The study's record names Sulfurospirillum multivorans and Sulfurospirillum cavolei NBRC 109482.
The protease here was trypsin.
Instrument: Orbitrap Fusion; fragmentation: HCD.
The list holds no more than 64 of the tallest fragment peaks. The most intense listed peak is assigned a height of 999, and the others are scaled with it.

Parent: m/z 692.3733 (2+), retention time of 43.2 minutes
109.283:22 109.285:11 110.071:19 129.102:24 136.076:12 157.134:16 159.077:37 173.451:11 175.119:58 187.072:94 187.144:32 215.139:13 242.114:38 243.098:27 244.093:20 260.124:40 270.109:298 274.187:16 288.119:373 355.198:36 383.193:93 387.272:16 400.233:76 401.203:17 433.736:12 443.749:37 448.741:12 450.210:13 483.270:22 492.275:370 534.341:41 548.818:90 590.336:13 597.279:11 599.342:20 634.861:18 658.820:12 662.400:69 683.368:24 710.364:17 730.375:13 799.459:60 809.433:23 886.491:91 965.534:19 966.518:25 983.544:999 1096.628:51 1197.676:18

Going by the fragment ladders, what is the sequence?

The precursor has m/z 692.3733 and charge 2+, which gives a neutral mass of 1382.732 Da.

Start at 19.018 (water plus a proton) and follow the y series from the C-terminus:
y1 175.119: +156.101 = R
y2 274.187: +99.068 = V
y3 387.272: +113.085 = L/I
y4 534.341: +147.069 = F
y5 662.400: +128.059 = Q
y6 799.459: +137.059 = H
y7 886.491: +87.032 = S
y8 983.544: +97.053 = P
y9 1096.628: +113.084 = L/I
y10 1197.676: +101.048 = T
The last y ion falls 186.06 short of MH+, which corresponds to a gap consistent with W, or A + D, or E + G

The b-ion series, read from the N-terminus, with a start of 1.007 (one proton):
b ion 187.072: +186.065 = a gap consistent with W, or A + D, or E + G
b ion 288.119: +101.047 = T
b ion 401.203: +113.084 = L/I

Combined: <gap 186.065>TLPSHQFLVR. These steps give only the mass of each gap. L is written for L/I.

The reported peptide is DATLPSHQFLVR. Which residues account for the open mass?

DA weighs 186.064, for the gap of 186.065.
Peptide mass: 1382.731 Da (calculated).

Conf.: almost certain
Marked peaks: imm. H at 110.071, a2 at 159.077, y1 at 175.119, b2 at 187.072, internal TL-CO at 187.144, internal TL at 215.139, a3 at 260.124, b3-H2O at 270.109, y2 at 274.187, b3 at 288.119, b4-H2O at 383.193, y3 at 387.272, y6²⁺ at 400.233, b4 at 401.203, y7²⁺ at 443.749, internal PSHQ at 450.210, y8-H2O²⁺ at 483.270, y8²⁺ at 492.275, y4 at 534.341, y9²⁺ at 548.818, y10-H2O²⁺ at 590.336, internal PSHQF at 597.279, y10²⁺ at 599.342, y11²⁺ at 634.861, y5 at 662.400, precursor-H2O²⁺ at 683.368, internal PSHQFL at 710.364, y6 at 799.459, y7 at 886.491, y8-H2O at 965.534, y8-NH3 at 966.518, y8 at 983.544, y9 at 1096.628, y10 at 1197.676